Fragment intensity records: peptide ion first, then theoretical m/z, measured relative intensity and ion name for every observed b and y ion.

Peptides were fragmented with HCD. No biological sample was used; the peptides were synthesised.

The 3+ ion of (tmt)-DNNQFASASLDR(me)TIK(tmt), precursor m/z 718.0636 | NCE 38
345.197 460 = b1; 376.276 599 = y1; 380.766 999 = y4²⁺; 438.279 30 = y5²⁺; 459.240 190 = b2
489.360 300 = y2; 494.821 40 = y6²⁺; 538.337 30 = y7²⁺; 573.283 230 = b3; 573.856 60 = y8²⁺
590.407 450 = y3; 617.372 70 = y9²⁺; 652.890 130 = y10²⁺; 701.342 509 = b4; 726.425 150 = y11²⁺
760.524 60 = y4; 781.892 50 = b12²⁺; 790.454 100 = y12²⁺; 832.416 30 = b13²⁺; 847.475 80 = y13²⁺
848.410 170 = b5; 888.958 50 = b14²⁺; 904.497 180 = y14²⁺; 919.447 150 = b6; 1006.479 70 = b7
1075.667 30 = y7; 1077.516 60 = b8; 1164.548 60 = b9; 1233.736 50 = y9; 1304.774 60 = y10
1392.659 110 = b11; 1451.842 50 = y11

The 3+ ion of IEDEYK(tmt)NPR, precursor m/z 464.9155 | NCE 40
175.119 999 = y1; 243.134 210 = b2; 272.172 639 = y2; 372.240 70 = y4²⁺; 386.215 160 = y3
453.772 430 = y5²⁺; 518.293 819 = y6²⁺; 575.806 879 = y7²⁺; 640.328 939 = y8²⁺

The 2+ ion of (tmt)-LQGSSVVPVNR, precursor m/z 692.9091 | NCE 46
175.119 859 = y1; 289.162 140 = y2; 343.254 579 = b1; 388.230 40 = y3; 471.313 350 = b2
485.283 500 = y4; 528.334 220 = b3; 584.352 110 = y5; 615.366 410 = b4; 683.420 40 = y6
702.398 999 = b5; 770.452 50 = y7; 801.467 390 = b6; 857.484 20 = y8; 900.535 130 = b7
914.505 90 = y9; 1042.564 50 = y10

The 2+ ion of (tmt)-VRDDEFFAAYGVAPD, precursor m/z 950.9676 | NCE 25
231.098 420 = y2; 302.135 150 = y3; 600.367 30 = b3; 605.309 20 = b8²⁺; 621.288 20 = y6
640.827 90 = b9²⁺; 715.394 30 = b4; 722.359 110 = b10²⁺; 750.870 360 = b11²⁺; 800.404 529 = b12²⁺
835.922 999 = b13²⁺; 844.436 10 = b5; 884.449 10 = b14²⁺; 991.505 10 = b6; 1138.573 10 = b7
1209.610 20 = b8; 1280.647 50 = b9; 1443.711 30 = b10; 1500.732 20 = b11; 1599.800 50 = b12
1670.838 80 = b13

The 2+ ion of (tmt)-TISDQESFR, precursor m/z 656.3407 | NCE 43
175.119 999 = y1; 322.187 170 = y2; 331.218 619 = b1; 409.219 529 = y3; 444.302 330 = b2
491.235 20 = y8²⁺; 531.334 210 = b3; 538.262 70 = y4; 646.361 839 = b4; 666.321 779 = y5
774.419 200 = b5; 781.348 50 = y6; 868.380 130 = y7; 903.462 130 = b6; 981.464 90 = y8
990.494 60 = b7

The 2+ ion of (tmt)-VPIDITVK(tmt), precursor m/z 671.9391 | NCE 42
329.239 999 = b1; 376.276 599 = y1; 426.291 40 = b2; 475.344 330 = y2; 539.375 40 = b3
576.392 440 = y3; 654.402 300 = b4; 689.476 340 = y4; 767.486 30 = b5; 804.503 220 = y5
868.534 70 = b6; 917.587 70 = y6; 1014.640 440 = y7

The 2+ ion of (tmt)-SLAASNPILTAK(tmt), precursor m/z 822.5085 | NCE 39
317.202 939 = b1; 376.276 809 = y1; 430.286 799 = b2; 447.313 589 = y2; 501.323 999 = b3
548.361 679 = y3; 572.361 609 = b4; 659.393 400 = b5; 661.445 430 = y4; 773.435 729 = b6
870.488 90 = b7; 871.581 490 = y6; 983.572 160 = b8; 985.624 100 = y7; 1072.656 100 = y8
1096.656 90 = b9; 1143.693 80 = y9; 1197.704 40 = b10; 1214.731 60 = y10; 1268.741 20 = b11
1327.815 30 = y11

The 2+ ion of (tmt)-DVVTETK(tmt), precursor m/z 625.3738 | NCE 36
345.197 999 = b1; 376.276 899 = y1; 444.266 929 = b2; 477.323 829 = y2; 543.334 330 = b3
606.366 270 = y3; 707.414 999 = y4; 773.424 240 = b5; 806.482 729 = y5; 905.551 340 = y6

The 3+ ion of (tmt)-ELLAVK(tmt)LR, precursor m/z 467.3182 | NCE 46
175.119 999 = y1; 288.203 90 = y2; 359.213 939 = b1; 372.768 20 = y4²⁺; 408.287 50 = y5²⁺
464.829 60 = y6²⁺; 472.297 989 = b2; 521.371 80 = y7²⁺; 556.876 70 = b6²⁺; 585.381 699 = b3
645.461 40 = y3; 656.418 659 = b4; 744.529 60 = y4; 755.486 160 = b5; 815.566 150 = y5
928.651 90 = y6; 1041.735 40 = y7

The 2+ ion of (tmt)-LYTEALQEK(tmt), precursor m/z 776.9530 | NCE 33
343.254 999 = b1; 376.276 629 = y1; 505.318 330 = y2; 506.318 440 = b2; 607.365 180 = b3
633.377 310 = y3; 736.408 300 = b4; 746.461 210 = y4; 807.445 260 = b5; 817.498 230 = y5
920.529 160 = b6; 946.541 110 = y6; 1047.588 180 = y7; 1048.588 170 = b7; 1177.630 100 = b8
1210.652 250 = y8

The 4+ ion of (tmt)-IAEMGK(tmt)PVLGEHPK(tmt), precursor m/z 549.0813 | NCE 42
237.168 110 = y2²⁺; 305.697 40 = y3²⁺; 343.254 100 = b1; 376.276 390 = y1; 398.729 10 = y5²⁺
414.291 70 = b2; 455.271 10 = y6²⁺; 473.328 999 = y2; 543.334 120 = b3; 553.332 20 = y8²⁺
593.357 50 = b7²⁺; 610.387 40 = y3; 642.891 200 = b8²⁺; 674.374 30 = b4; 699.433 100 = b9²⁺
727.944 160 = b10²⁺; 731.396 30 = b5; 792.465 150 = b11²⁺; 796.451 30 = y5; 1088.654 10 = b6

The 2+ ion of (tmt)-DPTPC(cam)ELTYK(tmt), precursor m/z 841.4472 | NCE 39
345.197 999 = b1; 376.276 330 = y1; 442.250 100 = b2; 539.339 250 = y2; 543.298 260 = b3
570.302 50 = y7²⁺; 640.387 270 = y3; 753.471 150 = y4; 800.381 20 = b5; 882.513 70 = y5
929.424 100 = b6; 1042.544 90 = y6; 1139.597 220 = y7; 1143.555 20 = b8; 1240.645 20 = y8
1337.697 130 = y9

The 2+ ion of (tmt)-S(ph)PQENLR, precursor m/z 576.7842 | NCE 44
175.119 999 = y1; 288.203 180 = y2; 378.704 40 = y6²⁺; 397.169 260 = b1; 402.246 300 = y3
531.289 170 = y4; 622.280 60 = b3; 659.347 90 = y5; 751.323 50 = b4; 756.400 619 = y6
865.365 30 = b5

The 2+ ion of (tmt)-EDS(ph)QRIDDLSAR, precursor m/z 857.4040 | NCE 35
175.119 400 = y1; 246.156 70 = y2; 333.188 50 = y3; 359.213 140 = b1; 446.272 999 = y4
474.240 569 = b2; 537.289 80 = y9²⁺; 561.299 480 = y5; 676.326 50 = y6; 789.410 110 = y7
1073.570 70 = y9; 1240.568 50 = y10